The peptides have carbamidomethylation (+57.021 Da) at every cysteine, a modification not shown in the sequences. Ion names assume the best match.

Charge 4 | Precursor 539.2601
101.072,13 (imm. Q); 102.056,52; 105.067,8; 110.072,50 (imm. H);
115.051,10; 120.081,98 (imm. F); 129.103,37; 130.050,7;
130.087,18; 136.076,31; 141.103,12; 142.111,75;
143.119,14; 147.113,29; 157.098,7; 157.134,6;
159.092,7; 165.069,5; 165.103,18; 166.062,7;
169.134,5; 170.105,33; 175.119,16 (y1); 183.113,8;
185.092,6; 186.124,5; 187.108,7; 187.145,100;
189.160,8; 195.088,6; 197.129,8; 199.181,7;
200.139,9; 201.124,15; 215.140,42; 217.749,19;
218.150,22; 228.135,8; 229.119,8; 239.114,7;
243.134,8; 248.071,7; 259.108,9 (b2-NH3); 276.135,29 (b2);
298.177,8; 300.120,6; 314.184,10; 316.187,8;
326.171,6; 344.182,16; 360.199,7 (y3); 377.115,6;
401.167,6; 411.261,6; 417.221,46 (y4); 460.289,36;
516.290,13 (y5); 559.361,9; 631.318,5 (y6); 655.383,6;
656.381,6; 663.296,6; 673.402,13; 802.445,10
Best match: FQVDK[GG]VNFHM[Oxidation]FDVGGQR
Confidence: 0.90
Mods: a diglycine remnant of ubiquitin on K5 and oxidation on M10 | Calculated monoisotopic mass: 2153.0113 Da | Intensity explained: 25% | Bonds covered: 6 of 16 | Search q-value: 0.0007 | Observed mass: 2153.011 Da | Order not shown by the fragments: F1-Q2, V3-F11, G15-Q16

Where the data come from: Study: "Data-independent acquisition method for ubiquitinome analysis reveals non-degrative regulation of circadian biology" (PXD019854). Derived from Homo sapiens. Conditions of this sample: strain: U2OS; material: cells; treatment: MG132 (proteasome inhibitor); dose: 10 µM; time: 4 h; medium: DMEM with 10% fetal bovine serum; extract: diGly (K-ε-GG) antibody enrichment; fraction: pool P1. The proteins underwent trypsin digestion. MS2 spectra: HCD, acquired on Q Exactive.